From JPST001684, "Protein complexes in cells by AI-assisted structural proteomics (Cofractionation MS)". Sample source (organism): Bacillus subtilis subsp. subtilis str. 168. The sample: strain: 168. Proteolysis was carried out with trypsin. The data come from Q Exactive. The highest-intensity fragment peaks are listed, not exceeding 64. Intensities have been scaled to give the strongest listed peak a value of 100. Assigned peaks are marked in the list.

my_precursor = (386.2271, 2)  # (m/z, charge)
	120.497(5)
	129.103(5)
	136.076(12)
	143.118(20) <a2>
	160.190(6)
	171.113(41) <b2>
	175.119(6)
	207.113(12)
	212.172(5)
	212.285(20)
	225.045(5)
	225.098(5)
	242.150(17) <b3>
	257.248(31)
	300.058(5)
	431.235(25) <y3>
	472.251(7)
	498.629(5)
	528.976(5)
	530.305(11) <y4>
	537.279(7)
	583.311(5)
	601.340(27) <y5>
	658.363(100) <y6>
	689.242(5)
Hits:
* LGAVQNR[Methyl]: tentative, 60%
Observed mass: 770.440 Da